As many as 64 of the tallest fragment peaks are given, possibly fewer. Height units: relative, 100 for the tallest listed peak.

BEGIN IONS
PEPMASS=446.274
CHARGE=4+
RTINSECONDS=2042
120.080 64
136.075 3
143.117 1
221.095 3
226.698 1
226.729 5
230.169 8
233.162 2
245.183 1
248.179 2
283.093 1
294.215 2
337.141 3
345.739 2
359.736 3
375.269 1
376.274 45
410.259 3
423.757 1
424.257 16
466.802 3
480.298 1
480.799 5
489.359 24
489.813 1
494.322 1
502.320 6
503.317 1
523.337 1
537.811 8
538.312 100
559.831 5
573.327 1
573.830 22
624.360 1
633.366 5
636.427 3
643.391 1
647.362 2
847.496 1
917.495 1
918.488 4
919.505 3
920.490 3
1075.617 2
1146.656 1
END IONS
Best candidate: (+229.16)-K(+229.16)MELDAFLK(+229.16)
Reliability: high, 99%
Alternative assignments: none in contention
Molecular formula: C74[13C]12H143N14[15N]3O20S; Backbone bonds with an ion: 8 of 8; Protein match: ATP synthase subunit alpha, mitochondrial (ATPA, P92549); Position in protein: 492-500; Order not shown by the fragments: none
Assignments: 376.274 y1, 489.359 y2, 245.183 y2(2+), 636.427 y3, 294.215 b1(2+), 359.736 b2(2+), 424.257 b3(2+), 480.799 b4(2+), 1075.617 b5, 538.312 b5(2+), 1146.656 b6, 573.830 b6(2+), 647.362 b7(2+), 120.080 imm F, 230.169 tag ion

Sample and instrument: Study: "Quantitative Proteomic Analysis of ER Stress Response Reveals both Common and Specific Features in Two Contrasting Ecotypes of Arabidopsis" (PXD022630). Sample origin: Arabidopsis thaliana. Digestion: trypsin. Mass spectrometer: Q Exactive. Fragmentation method: HCD.